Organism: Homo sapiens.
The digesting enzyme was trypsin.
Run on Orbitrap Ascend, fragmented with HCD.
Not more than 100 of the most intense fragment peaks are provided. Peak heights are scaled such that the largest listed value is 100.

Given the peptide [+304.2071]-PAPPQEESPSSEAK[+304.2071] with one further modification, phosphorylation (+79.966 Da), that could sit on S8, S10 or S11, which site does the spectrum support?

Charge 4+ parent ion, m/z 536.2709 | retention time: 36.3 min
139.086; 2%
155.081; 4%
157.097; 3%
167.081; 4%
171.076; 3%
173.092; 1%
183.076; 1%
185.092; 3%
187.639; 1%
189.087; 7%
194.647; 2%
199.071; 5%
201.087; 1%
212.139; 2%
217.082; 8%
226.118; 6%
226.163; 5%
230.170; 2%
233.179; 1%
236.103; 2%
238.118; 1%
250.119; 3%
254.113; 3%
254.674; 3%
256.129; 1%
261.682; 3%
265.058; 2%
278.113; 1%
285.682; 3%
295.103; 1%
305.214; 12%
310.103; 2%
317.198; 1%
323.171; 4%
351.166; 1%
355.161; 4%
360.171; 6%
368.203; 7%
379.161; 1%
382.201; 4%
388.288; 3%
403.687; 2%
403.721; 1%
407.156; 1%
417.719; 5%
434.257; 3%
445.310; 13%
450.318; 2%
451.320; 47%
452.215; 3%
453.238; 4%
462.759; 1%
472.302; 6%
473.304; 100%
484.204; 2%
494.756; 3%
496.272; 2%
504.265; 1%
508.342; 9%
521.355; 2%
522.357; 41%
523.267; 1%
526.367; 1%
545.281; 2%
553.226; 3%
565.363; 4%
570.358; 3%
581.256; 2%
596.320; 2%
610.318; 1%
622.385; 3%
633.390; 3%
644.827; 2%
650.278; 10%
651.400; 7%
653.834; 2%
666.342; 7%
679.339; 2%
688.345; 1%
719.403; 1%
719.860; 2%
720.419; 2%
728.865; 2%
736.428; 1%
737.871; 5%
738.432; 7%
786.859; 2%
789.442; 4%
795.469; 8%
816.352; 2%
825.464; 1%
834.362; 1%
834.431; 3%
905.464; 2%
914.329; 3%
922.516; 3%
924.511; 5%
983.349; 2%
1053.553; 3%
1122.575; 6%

[+304.2071]-PAPPQEES[+79.9663]PSSEAK[+304.2071], with S8 as the site. S8 fits y5 at 825.464 and y6 at 922.516; the alternative, S10, fails to. It is S8, and not S11, that fits y4 at 738.432, y5 at 825.464 and y6 at 922.516.

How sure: 0.99
Peak labels: b2 = 473.304, y1 = 451.320, y2 = 522.357, a2 = 445.310, tag ion = 305.214, b5 = 795.469, int(SE) = 217.082, y4 = 738.432, y3 = 651.400, int(SE-CO) = 189.087, b8-H3PO4 = 1122.575, int(PQ) = 226.118, b6 = 924.511, y1(2+) = 226.163, y11-H3PO4(2+) = 737.871, int(SE-H2O) = 199.071, int(PPQ) = 323.171, int(PQE) = 355.161, int(PS-H2O) = 167.081, y6 = 922.516, b7 = 1053.553, y2(2+) = 261.682, y3-H2O = 633.390, b3 = 570.358, int(PPQE) = 452.215, int(PS-CO) = 157.097, int(PS) = 185.092, int(PPQEE) = 581.256, y4-H2O = 720.419, int(PQEE) = 484.204, y7-H3PO4(2+) = 496.272, int(S[+79.9663]P) = 265.058, y11(2+) = 786.859, y5 = 825.464, int(EA-CO) = 173.092, int(EA) = 201.087, int(EA-H2O) = 183.076, y3-H2O(2+) = 317.198